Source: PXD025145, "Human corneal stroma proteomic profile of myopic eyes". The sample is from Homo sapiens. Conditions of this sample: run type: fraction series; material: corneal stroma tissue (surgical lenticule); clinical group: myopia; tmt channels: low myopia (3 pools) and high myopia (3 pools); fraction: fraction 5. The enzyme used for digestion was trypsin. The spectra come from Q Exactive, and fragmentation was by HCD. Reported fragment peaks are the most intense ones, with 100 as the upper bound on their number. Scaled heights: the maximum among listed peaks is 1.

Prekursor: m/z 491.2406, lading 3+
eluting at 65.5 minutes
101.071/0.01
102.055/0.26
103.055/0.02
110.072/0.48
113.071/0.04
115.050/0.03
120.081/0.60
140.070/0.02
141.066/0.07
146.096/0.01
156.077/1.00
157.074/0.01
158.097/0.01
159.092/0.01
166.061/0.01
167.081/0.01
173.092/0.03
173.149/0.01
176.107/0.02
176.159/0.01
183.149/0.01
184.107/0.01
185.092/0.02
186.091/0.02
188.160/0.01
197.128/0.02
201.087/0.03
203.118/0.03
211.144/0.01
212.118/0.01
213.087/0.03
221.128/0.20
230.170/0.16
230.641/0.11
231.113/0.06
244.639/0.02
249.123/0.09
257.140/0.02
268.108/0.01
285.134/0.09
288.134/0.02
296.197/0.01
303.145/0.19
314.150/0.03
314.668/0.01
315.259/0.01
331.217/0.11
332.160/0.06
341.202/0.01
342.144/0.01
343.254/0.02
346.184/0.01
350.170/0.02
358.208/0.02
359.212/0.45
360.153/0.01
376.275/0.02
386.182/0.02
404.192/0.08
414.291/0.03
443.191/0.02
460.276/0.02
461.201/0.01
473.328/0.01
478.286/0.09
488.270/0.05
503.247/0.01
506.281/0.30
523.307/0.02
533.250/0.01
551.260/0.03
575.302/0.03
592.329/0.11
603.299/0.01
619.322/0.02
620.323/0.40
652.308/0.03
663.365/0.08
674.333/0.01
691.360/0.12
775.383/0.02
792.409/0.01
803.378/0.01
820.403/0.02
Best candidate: (tmt)-EFNAETFTFH
Estimated confidence: confident, 99%
Mass error: +1.2 ppm
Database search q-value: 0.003
Species: Homo sapiens
Measured neutral mass: 1470.700 Da
Specificity: one end was not made by the enzyme
Stretches of unproven order: none
Matched peaks: 156.077 is y1 +H | 303.145 is y2 +F | 404.192 is y3 +T | 551.260 is y4 +F | 652.308 is y5 +T | 359.212 is b1 +(tmt)-E | 506.281 is b2 +F | 620.323 is b3 +N | 691.360 is b4 +A | 820.403 is b5 +E | 285.134 is y2-H2O | 386.182 is y3-H2O | 533.250 is y4-H2O | 488.270 is b2-H2O | 603.299 is b3-NH3 | 674.333 is b4-NH3 | 803.378 is b5-NH3 | 331.217 is a1 | 478.286 is a2 | 592.329 is a3 | 663.365 is a4 | 792.409 is a5 | 173.092 is int(AE-CO) | 201.087 is int(AE) | 221.128 is int(TF-CO) | 231.113 is int(TF-H2O) | 249.123 is int(TF) | 332.160 is int(TFT-H2O) | 350.170 is int(TFT) | 102.055 is imm(E) | 110.072 is imm(H) | 120.081 is imm(F) | 230.170 is tag ion